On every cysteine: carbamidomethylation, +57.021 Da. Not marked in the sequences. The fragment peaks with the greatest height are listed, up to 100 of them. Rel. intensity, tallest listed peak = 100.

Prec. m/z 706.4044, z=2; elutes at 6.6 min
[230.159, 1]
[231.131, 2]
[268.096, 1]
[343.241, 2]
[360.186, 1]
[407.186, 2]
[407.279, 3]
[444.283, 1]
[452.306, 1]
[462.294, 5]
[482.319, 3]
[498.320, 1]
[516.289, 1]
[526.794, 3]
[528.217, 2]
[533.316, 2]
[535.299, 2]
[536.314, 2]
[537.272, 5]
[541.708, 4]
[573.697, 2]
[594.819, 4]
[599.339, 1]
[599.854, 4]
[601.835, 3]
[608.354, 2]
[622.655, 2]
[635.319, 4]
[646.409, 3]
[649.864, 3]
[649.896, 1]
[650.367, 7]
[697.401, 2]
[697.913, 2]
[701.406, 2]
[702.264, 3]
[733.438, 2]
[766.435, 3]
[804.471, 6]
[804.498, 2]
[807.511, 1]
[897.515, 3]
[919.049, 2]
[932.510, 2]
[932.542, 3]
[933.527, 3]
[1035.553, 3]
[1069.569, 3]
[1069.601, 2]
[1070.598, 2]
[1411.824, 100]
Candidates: {"LTKHQASLKTER": "highly likely"}
Mods: none
Molecular formula: C60H106N20O19
Calculated monoisotopic mass: 1410.7943 Da
Precursor error: -0.0 ppm
Explained intensity: 11%
Cleavages seen: 6 of 11
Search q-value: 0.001
Neutral mass: 1410.794 Da
Fragment annotation: 804.47 (y7); 932.51 (y8); 1069.57 (y9); 535.30 (y9(2+)); 599.34 (y10(2+)); 649.86 (y11(2+)); 608.35 (b5); 766.44 (b7); 697.40 (prec-H2O(2+))

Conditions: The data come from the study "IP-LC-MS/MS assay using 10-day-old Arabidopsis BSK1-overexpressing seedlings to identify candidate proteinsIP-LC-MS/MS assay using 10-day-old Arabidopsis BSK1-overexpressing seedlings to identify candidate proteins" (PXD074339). The biological material was derived from Arabidopsis thaliana. Experimental condition: material: seedlings; time: 10 days; extract: anti-GFP immunoprecipitation. enzyme=trypsin. Recorded with CID fragmentation (instrument: timsTOF Pro).